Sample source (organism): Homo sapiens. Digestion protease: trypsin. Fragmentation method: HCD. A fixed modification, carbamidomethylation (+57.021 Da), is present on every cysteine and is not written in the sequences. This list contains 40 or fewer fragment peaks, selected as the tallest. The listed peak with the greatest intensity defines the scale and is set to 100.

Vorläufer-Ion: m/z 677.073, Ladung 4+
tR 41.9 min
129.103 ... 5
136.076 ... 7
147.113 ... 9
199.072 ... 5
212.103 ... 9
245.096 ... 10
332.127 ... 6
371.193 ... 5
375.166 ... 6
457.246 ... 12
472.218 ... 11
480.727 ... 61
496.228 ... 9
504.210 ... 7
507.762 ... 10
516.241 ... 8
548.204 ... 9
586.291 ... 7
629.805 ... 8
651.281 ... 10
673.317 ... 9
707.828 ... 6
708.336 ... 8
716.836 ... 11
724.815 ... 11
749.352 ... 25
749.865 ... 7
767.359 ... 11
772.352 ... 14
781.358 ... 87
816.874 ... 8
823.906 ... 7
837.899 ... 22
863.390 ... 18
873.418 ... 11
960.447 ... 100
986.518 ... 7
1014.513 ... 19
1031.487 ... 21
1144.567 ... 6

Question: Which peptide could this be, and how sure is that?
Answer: RHSDKYNIPM(ox)SSEIAPNYEFYK
Est. probability: 99%

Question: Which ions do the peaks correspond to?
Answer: 147.113 -> y1, 457.246 -> y3, 586.291 -> y4, 749.352 -> y5, 863.390 -> y6, 960.447 -> y7, 480.727 -> y7++, 1031.487 -> y8, 516.241 -> y8++, 1144.567 -> y9, 496.228 -> b4, 1014.513 -> b8, 507.762 -> b8++, 371.193 -> b9+++, 629.805 -> b10++, 673.317 -> b11++, 716.836 -> b12++, 781.358 -> b13++, 837.899 -> b14++, 873.418 -> b15++, 129.103 -> y1-H2O, 472.218 -> y7-NH3++, 707.828 -> b12-H2O++, 772.352 -> b13-H2O++, 986.518 -> a8, 212.103 -> internal PN, 245.096 -> internal PM(ox), 332.127 -> internal PM(ox)S, 375.166 -> internal PNY, 504.210 -> internal PNYE, 548.204 -> internal PM(ox)SSE, 651.281 -> internal PNYEF, 136.076 -> imm Y, 708.336 -> b12-H2O++ isotope